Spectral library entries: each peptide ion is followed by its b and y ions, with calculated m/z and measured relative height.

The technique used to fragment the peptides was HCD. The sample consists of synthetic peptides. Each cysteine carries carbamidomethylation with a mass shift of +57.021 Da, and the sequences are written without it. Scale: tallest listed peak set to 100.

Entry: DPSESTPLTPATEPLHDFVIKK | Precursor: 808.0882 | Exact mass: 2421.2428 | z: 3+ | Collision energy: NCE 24
mz           rel_int      annotation
147.113      3            y1
213.087      11           b2
275.208      3            y2
300.119      12           b3
388.292      2            y3
429.162      22           b4
516.194      14           b5
548.829      8            y9^2+
617.241      18           b6
634.429      3            y5
663.874      1            y11^2+
747.919      26           y13^2+
749.456      1            y6
798.443      10           y14^2+
827.378      2            b8
854.985      2            y15^2+
886.515      2            y7
903.512      100          y16^2+
928.426      5            b9
954.035      20           y17^2+
997.552      44           y18^2+
1062.073     12           y19^2+
1074.528     1            b20^2+
1096.651     6            y9
1105.589     11           y20^2+
1225.694     1            y10
1326.742     1            y11
1494.832     6            y13
//

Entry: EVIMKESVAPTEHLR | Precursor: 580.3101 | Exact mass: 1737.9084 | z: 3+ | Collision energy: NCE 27
mz           rel_int      annotation
175.119      5            y1
213.135      1            y3^2+
229.118      19           b2
288.203      3            y2
342.202      8            b3
376.706      93           y6^2+
412.225      29           y7^2+
425.262      10           y3
458.744      3            b8^2+
505.275      2            y9^2+
554.305      11           y4
569.796      3            y10^2+
633.844      14           y11^2+
655.352      19           y5
699.364      20           y12^2+
730.380      4            b6
752.405      100          y6
755.906      30           y13^2+
805.440      3            y14^2+
817.412      8            b7
823.442      19           y7
916.481      10           b8
922.510      2            y8
987.518      9            b9
1009.543     3            y9
1138.585     2            y10
//

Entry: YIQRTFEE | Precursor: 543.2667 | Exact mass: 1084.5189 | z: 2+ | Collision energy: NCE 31
mz           rel_int      annotation
148.060      17           y1
277.155      9            b2
561.314      7            b4
681.320      17           y5
809.379      100          y6
922.463      21           y7
938.473      21           b7
//

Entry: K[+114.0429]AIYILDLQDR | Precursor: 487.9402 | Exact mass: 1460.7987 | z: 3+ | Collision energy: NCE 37
mz           rel_int      annotation
175.119      34           y1
266.148      2            y4^2+
290.146      12           y2
314.182      13           b2
418.204      39           y3
427.266      45           b3
531.289      70           y4
590.330      56           b4
646.315      100          y5
703.414      34           b5
759.400      37           y6
816.498      1            b6
872.484      4            y7
931.525      1            b7
1035.547     1            y8
//

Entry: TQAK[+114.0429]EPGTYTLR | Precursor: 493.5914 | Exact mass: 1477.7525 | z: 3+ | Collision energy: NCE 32
mz           rel_int      annotation
175.119      11           y1
230.114      41           b2
272.148      3            b4^2+
276.661      2            y4^2+
288.203      7            y2
301.151      8            b3
336.669      2            b5^2+
389.251      30           y3
404.222      25           y7^2+
464.230      1            b8^2+
543.289      4            b4
552.314      46           y4
589.812      4            y9^2+
625.330      5            y10^2+
653.362      30           y5
672.331      8            b5
710.383      41           y6
807.436      100          y7
826.405      1            b7
936.479      25           y8
//

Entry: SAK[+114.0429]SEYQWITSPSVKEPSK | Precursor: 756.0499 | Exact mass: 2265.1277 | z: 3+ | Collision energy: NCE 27
mz           rel_int      annotation
147.113      6            y1
159.076      7            b2
331.198      24           y3
401.214      62           b3
436.248      34           y8^2+
454.709      6            b7^2+
460.240      7            y4
479.764      16           y9^2+
488.246      4            b4
530.288      17           y10^2+
547.749      12           b8^2+
586.830      10           y11^2+
588.335      10           y5
604.291      4            b9^2+
617.289      9            b5
654.815      6            b10^2+
679.869      10           y12^2+
687.404      4            y6
743.899      8            y13^2+
746.857      9            b12^2+
774.436      7            y7
780.352      6            b6
825.430      16           y14^2+
871.488      74           y8
889.952      14           y15^2+
908.411      36           b7
933.468      83           y16^2+
958.520      36           y9
968.476      8            b16^2+
1054.537     17           y17^2+
1059.568     100          y10
1094.490     31           b8
1172.652     26           y11
1207.574     6            b9
1358.731     11           y12
//

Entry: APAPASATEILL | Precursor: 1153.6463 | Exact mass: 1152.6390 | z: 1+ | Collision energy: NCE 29
mz           rel_int      annotation
169.097      14           b2
240.134      13           b3
245.186      1            y2
337.187      36           b4
408.224      21           b5
495.256      26           b6
566.293      31           b7
667.341      18           b8
796.384      73           b9
909.468      100          b10
914.519      36           y9
985.556      5            y10
1022.552     49           b11
1082.609     4            y11
//